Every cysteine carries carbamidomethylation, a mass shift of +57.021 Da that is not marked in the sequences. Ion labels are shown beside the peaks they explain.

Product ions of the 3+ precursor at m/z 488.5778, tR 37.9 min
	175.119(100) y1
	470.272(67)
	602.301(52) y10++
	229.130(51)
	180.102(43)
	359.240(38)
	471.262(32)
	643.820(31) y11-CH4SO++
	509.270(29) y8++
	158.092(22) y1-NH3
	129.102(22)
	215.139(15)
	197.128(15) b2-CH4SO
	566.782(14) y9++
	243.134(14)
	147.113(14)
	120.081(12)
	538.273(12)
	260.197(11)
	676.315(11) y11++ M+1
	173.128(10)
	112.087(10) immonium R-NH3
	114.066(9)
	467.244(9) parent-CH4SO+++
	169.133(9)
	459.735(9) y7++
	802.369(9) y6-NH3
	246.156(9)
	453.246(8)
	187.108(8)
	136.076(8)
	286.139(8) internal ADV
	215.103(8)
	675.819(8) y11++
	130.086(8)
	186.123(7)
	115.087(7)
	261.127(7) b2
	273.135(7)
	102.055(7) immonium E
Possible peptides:
#1 LM(ox)ADVVEEETRR, very high
Calculated mass: 1462.7086 Da
Mass error: +2.0 ppm
Bond coverage: 6 of 11
From protein: mRNA-decapping enzyme 1A (DCP1A, Q9NPI6)
Protein positions: 121-132
Organism: Homo sapiens
Neutral mass: 1462.712 Da

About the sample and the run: Sample from Homo sapiens. Conditions of this sample: strain: VCaP; material: prostate cancer cell line. Cleavage enzyme: trypsin. Fragmentation by HCD; spectra measured on Q Exactive Plus.